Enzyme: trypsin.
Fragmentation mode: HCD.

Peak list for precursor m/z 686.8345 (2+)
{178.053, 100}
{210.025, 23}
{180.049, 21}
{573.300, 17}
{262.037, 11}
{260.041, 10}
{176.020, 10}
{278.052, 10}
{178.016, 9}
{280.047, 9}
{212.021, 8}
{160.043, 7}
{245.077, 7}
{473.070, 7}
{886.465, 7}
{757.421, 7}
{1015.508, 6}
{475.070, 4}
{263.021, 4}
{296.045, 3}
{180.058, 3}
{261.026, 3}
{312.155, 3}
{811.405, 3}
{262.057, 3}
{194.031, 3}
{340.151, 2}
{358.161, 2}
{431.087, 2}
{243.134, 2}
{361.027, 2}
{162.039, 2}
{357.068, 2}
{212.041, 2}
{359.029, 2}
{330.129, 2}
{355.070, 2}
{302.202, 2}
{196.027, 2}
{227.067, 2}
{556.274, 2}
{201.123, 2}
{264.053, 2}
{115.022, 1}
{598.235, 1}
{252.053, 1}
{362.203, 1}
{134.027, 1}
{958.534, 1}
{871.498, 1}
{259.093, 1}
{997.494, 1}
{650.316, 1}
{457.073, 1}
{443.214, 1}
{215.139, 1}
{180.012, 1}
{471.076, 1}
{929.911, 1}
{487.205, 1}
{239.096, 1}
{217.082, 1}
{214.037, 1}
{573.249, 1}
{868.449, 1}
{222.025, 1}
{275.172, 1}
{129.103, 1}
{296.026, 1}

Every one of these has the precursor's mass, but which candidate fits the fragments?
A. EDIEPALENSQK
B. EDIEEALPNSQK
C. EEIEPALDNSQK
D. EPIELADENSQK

Final answer: B, EDIEEALPNSQK.

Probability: 99%
What each peak is: 129.103: y(1)-18 | 217.082: a(2) | 227.067: b(2)-18 | 245.077: b(2) | 275.172: y(2) | 340.151: b(3)-18 | 358.161: b(3) | 362.203: y(3) | 487.205: b(4) | 556.274: y(5)-17 | 573.300: y(5) | 598.235: b(5)-18 | 757.421: y(7) | 868.449: y(8)-18 | 886.465: y(8) | 997.494: y(9)-18 | 1015.508: y(9)